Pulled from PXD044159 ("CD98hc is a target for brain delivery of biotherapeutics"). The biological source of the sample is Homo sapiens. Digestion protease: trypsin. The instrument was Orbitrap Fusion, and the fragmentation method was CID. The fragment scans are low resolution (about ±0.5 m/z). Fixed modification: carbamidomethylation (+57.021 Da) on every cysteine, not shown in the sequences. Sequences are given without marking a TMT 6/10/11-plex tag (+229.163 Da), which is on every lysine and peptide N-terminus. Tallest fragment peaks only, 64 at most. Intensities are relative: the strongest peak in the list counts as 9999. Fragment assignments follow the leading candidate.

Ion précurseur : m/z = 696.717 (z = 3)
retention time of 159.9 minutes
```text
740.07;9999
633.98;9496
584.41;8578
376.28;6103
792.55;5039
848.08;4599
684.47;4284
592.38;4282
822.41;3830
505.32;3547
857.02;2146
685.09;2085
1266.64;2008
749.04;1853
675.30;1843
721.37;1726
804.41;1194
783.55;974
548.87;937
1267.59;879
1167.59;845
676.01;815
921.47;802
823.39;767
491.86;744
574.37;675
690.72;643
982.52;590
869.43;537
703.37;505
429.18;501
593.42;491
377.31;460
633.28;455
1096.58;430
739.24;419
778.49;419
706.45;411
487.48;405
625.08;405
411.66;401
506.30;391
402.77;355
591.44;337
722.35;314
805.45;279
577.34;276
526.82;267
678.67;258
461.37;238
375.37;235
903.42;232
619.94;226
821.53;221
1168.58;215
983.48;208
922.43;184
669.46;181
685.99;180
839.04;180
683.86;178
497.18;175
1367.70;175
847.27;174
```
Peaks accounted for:
* 376.28 = y1
* 377.31 = y1 M+1
* 411.66 = y5++
* 505.32 = y2
* 506.30 = y2 M+1
* 548.87 = b7++
* 574.37 = y3-H2O
* 577.34 = b3
* 584.41 = b8++
* 592.38 = y3
* 593.42 = y3 M+1
* 633.98 = b9++
* 675.30 = b10-H2O++
* 684.47 = b10++
* 703.37 = y4-H2O
* 706.45 = b4
* 721.37 = y4
* 722.35 = y4 M+1
* 740.07 = b11-H2O++
* 749.04 = b11++
* 783.55 = b12-H2O++
* 792.55 = b12++
* 804.41 = y5-H2O
* 822.41 = y5
* 823.39 = y5 M+1
* 848.08 = b13-H2O++
* 857.02 = b13++
* 869.43 = b5
* 903.42 = y6-H2O
* 921.47 = y6
* 922.43 = y6 M+1
* 982.52 = b6
* 983.48 = b6 M+1
* 1096.58 = b7
* 1167.59 = b8
* 1168.58 = b8 M+1
* 1266.64 = b9
* 1267.59 = b9 M+1
* 1367.70 = b10
Top hit: TFVEYLNAVTESEK
Est. probability: 0.99
Modifications: only the fixed ones; Elemental formula: C89[13C]8H152N18[15N]2O30; Backbone bonds with an ion: 11 of 13; Measured neutral mass: 2087.129 Da; Residues the ladder does not order: T1-V3